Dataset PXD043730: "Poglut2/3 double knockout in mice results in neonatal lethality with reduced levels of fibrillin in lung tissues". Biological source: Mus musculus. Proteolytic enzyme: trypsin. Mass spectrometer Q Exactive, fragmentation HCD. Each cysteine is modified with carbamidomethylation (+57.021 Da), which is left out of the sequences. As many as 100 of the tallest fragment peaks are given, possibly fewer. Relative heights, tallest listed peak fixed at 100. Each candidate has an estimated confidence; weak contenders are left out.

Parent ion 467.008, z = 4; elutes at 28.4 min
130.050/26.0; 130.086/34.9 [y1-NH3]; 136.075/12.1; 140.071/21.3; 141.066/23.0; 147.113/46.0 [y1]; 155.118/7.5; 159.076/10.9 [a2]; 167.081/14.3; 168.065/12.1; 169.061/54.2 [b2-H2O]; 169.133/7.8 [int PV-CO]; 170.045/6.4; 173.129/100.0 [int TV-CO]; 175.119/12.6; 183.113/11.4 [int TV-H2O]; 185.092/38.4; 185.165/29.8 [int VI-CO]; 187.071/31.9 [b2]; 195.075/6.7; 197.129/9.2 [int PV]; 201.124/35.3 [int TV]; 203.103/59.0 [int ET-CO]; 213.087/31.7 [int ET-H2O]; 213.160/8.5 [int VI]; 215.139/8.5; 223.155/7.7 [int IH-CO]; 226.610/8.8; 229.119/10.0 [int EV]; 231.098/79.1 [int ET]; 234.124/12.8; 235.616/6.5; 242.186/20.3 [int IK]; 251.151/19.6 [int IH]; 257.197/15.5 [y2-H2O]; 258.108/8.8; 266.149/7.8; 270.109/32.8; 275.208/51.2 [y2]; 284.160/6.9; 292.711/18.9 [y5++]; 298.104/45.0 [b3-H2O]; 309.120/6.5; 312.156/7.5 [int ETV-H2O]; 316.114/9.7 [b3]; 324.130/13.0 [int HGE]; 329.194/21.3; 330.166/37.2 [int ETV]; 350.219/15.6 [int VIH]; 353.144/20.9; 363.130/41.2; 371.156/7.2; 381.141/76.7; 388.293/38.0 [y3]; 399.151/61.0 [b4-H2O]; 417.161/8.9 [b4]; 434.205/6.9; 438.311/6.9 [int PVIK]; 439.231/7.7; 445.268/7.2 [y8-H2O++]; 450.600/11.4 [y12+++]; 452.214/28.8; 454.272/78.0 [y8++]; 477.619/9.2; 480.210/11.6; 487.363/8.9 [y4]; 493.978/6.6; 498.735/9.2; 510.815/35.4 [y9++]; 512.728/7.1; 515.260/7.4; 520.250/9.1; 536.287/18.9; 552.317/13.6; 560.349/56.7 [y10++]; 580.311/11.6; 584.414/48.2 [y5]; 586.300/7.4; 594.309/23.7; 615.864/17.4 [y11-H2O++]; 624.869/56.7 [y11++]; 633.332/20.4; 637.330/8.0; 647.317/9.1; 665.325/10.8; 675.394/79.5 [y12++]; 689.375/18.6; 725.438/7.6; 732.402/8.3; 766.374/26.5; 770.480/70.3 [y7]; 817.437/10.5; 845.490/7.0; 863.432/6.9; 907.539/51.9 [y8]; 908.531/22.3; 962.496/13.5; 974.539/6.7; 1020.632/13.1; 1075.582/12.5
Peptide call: EGETVTEVIHGEPVIKK (prob. 99%)
Monoisotopic mass: 1863.9942 Da
Matched intensity: 64%
Bond coverage: 14 of 16
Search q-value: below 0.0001
Observed mass: 1864.003 Da
Order taken from the database: E1-G2, G11-E12